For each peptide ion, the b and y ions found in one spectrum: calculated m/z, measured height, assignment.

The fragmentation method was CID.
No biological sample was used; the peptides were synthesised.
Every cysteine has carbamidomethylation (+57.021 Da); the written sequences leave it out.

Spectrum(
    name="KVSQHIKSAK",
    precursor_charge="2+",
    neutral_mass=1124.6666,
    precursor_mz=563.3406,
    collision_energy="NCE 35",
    peak_mz=[218.150,228.171,290.664,305.182,315.203,342.214,347.206,406.243,411.253,433.277,443.261,449.759,454.769,490.288,499.293,546.361,580.320,683.420,693.404,811.478,821.499,898.510,908.531,979.568,997.579],
    rel=[2,5,2,14,6,15,2,5,9,18,10,23,1,44,83,100,22,14,20,12,7,22,3,28,16],
    annotation=["y2","b2","b5^2","y3","b3","y6^2","b6^2","y7^2","b7^2","y4","b4","y8^2","b8^2","b9^2","y9^2","y5","b5","y6","b6","y7","b7","y8","b8","b9","y9"]
)

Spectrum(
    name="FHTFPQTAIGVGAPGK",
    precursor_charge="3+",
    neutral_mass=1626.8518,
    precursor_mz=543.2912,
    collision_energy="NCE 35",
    peak_mz=[264.661,285.135,301.187,349.713,372.224,379.685,385.232,429.246,430.208,435.756,465.727,499.785,522.269,528.314,533.251,550.780,585.336,600.314,628.825,630.303,664.343,698.420,712.870,740.899,741.380,758.362,769.457,859.410,870.504,930.447,1100.552],
    rel=[1,2,16,9,21,3,2,39,10,4,41,3,100,19,3,4,66,66,46,2,40,23,3,2,3,2,5,2,2,10,1],
    annotation=["y6^2","b2","y3","y8^2","y4","b6^2","y9^2","y5","b7^2","y10^2","b8^2","y11^2","b9^2","y6","b4","b10^2","y7","b11^2","b12^2","b5","b13^2","y8","b14^2","y15^2","b15^2","b6","y9","b7","y10","b8","b10"]
)

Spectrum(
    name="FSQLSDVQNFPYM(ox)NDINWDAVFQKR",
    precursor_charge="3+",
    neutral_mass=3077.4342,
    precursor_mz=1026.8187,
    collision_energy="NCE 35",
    peak_mz=[363.166,431.272,432.240,476.250,525.280,563.282,578.341,582.301,638.844,677.409,678.309,696.357,748.446,753.378,777.378,826.896,863.473,905.436,908.428,956.954,1019.479,1030.488,1049.553,1087.510,1151.539,1163.596,1166.548,1258.587,1263.600,1276.680,1302.103,1358.645,1391.707,1426.664,1452.668,1466.190,1915.853],
    rel=[3,2,2,4,3,2,6,6,2,4,5,2,10,6,8,8,5,8,4,100,1,2,3,35,43,4,15,29,2,4,67,29,1,2,2,2,1],
    annotation=["b3","y3","y7^2","b4","y8^2","b5","y4","y9^2","y10^2","y5","b6","y11^2","y6","y12^2","b7","y13^2","y7","b8","y14^2","y15^2","b9","y16^2","y8","y17^2","y18^2","y9","b10","y20^2","b11","y10","y21^2","y22^2","y11","b12","b24^2","y24^2","b16"]
)